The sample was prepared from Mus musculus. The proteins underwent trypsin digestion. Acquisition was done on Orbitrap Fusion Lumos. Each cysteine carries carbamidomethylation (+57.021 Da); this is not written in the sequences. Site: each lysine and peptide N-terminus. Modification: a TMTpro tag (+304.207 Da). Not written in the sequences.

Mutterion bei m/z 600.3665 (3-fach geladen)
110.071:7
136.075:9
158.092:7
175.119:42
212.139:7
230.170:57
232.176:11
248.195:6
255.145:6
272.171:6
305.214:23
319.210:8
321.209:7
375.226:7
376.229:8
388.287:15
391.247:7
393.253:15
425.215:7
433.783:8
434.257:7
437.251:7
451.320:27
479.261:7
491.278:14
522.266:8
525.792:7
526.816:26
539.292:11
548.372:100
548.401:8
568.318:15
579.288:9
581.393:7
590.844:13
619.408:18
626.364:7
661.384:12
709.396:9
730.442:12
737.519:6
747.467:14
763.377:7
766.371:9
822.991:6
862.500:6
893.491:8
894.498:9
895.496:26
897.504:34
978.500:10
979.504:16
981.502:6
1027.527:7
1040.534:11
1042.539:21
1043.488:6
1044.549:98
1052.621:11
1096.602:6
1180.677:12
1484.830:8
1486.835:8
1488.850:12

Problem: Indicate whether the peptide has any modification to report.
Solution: Yes. To be listed: deamidation on N4.

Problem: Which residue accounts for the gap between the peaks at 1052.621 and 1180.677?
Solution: The gap comes to 128.056. The residue that fits is glutamine (Q), residue mass 128.059.

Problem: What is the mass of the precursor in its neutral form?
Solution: It is 1798.078 Da, since (m/z − 1.00728) × 3 gives that value.

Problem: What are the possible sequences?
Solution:
* KEAN(deam)QAPK [0.99]

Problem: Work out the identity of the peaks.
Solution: 548.372 [y2] | 451.320 [y1] | 526.816 [b4 2+] | 305.214 [whole tag] | 619.408 [y3] | 747.467 [y4] | 590.844 [b5 2+] | 730.442 [y4-NH3] | 1180.677 [b5] | 1052.621 [b4] | 433.783 [b2 2+] | 626.364 [b6 2+] | 737.519 [b1] | 862.500 [y5]

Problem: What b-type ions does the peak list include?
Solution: b1, b2, b4, b5 and b6.

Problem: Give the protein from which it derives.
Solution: Leucine-rich repeat-containing protein 59 (Lrrc59, Q922Q8), residues 219 to 226.

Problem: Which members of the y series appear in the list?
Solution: y1, y2, y3, y4 and y5.

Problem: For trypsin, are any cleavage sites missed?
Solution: 1 (after K1).